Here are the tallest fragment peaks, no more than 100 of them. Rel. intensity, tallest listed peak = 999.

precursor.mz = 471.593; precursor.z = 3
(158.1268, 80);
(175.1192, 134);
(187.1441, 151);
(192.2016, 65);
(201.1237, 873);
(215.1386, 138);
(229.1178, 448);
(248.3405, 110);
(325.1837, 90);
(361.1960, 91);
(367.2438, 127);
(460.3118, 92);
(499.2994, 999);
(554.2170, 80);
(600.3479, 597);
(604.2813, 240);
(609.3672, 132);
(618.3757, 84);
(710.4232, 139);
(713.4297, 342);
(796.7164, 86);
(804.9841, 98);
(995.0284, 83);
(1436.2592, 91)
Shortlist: {"RPLLETVNEWR": 0.99}
PTMs: none | Chemical formula: C63H101N19O18 | Bond coverage: 6 of 10 | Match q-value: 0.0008 | From protein: Signal recognition particle subunit SRP68 (srpa-68, Q20822)
Ion assignments: {"y4": 604.2813, "b6": 710.4232, "y1": 175.1192, "b5": 609.3672, "b3": 367.2438, "y2": 361.1960}

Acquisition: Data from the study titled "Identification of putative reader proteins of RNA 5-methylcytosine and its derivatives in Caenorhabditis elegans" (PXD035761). Taxon: Caenorhabditis elegans. Proteins were subjected to digestion with trypsin. Acquisition instrument: Q Exactive. The software merged each recognised isotope cluster into one peak at charge 1.